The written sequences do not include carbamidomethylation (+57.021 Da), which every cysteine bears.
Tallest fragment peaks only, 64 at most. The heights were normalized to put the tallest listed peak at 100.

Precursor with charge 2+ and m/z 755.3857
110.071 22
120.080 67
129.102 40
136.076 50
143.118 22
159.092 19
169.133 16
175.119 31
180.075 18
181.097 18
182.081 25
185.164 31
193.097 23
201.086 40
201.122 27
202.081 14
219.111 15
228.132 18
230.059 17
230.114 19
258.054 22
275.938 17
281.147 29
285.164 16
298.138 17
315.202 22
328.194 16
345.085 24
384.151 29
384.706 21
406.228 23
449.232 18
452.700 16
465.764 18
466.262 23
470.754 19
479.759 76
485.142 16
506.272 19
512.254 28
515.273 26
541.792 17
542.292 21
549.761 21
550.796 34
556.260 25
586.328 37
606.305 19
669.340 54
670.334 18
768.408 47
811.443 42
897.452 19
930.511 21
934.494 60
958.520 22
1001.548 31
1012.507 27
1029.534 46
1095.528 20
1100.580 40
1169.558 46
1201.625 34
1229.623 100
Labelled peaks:
- b11, 1229.62
- b8++, 479.76
- imm F, 120.08
- imm Y, 136.08
- b9, 1029.53
- b7, 811.44
- b10, 1100.58
- b10++, 550.80
- a11, 1201.63
- a9, 1001.55
- y2, 281.15
- b9-NH3, 1012.51
- b9++, 515.27
- y1, 182.08
- b7++, 406.23
- b8, 958.52
- a8, 930.51
- b10-NH3++, 542.29
- b8-H2O++, 470.75
- b11-H2O++, 606.31
- b9-H2O++, 506.27
- b10-H2O++, 541.79
- b2, 285.16
Best candidate: QRLPTTNFAAEVY
Probability correct: 98%
Alternatives: n/a
Elemental formula: C68H104N18O21
Theoretical neutral mass: 1508.7623 Da
Matched intensity: 44%
Bond coverage: 7 of 12
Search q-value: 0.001
Measured neutral mass: 1508.757 Da

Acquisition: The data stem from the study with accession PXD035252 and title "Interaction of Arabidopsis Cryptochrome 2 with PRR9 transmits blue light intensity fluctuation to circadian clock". The sample was obtained from Arabidopsis thaliana. For digestion, trypsin was used. Spectra were acquired by HCD fragmentation; the instrument was Orbitrap Fusion Lumos.